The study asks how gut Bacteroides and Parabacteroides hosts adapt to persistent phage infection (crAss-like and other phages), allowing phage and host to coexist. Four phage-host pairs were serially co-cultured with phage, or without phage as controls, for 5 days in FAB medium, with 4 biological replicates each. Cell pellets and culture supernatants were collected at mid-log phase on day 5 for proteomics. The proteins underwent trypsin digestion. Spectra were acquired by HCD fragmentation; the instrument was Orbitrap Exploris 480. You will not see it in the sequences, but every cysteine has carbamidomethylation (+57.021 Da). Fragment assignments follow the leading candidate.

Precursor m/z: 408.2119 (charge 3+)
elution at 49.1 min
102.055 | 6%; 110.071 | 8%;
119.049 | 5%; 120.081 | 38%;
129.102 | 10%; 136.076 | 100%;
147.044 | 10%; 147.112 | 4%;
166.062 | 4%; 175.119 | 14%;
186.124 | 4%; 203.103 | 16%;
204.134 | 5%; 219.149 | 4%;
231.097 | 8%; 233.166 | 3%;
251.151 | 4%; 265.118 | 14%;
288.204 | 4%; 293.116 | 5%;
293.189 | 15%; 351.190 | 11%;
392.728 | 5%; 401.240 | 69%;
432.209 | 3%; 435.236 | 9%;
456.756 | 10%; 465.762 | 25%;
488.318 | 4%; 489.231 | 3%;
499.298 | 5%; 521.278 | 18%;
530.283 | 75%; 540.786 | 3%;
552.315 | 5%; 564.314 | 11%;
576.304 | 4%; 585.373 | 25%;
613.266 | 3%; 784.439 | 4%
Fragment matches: y1 at 175.119; y3 at 435.236; y6(2+) at 401.240; y7(2+) at 465.762; y8(2+) at 530.283; b2 at 293.116; y6-17(2+) at 392.728; y7-18(2+) at 456.756; y8-18(2+) at 521.278; a2 at 265.118; E immonium at 102.055; Y immonium at 136.076
Rank 1: YEEPRIPYR (confidence 99%)
Mods: none
Molecular formula: C56H83N15O16
Monoisotopic mass: 1221.6142 Da
Share of listed intensity explained: 61%
Cleavages seen: 5 of 8
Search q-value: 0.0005
Observed mass: 1221.614 Da
Order not fixed by the main ion series: P4-I6, P7-Y8